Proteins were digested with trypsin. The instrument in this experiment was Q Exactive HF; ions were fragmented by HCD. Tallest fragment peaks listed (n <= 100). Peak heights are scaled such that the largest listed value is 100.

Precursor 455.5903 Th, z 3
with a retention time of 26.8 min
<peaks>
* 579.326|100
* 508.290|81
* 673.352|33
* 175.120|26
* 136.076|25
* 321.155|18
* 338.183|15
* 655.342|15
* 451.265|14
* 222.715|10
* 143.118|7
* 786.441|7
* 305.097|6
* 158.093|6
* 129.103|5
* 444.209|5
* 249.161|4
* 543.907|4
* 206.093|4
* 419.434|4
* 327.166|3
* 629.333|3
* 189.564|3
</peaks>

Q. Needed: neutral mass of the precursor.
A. First m/z − 1.00728, then × 3: 1363.749 Da.

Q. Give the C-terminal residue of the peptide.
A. R, that is, arginine.

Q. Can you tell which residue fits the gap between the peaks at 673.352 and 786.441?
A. For a gap of 113.089, the match is leucine or isoleucine (L/I), with residue mass 113.084.

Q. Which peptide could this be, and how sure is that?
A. {"KTIASDGIAGLYR": "99%"}

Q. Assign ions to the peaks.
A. 136.076 [imm. Y] | 158.093 [y1-NH3] | 175.120 [y1] | 321.155 [y2-NH3] | 338.183 [y2] | 451.265 [y3] | 508.290 [y4] | 579.326 [y5] | 655.342 [b7-H2O] | 673.352 [b7] | 786.441 [b8]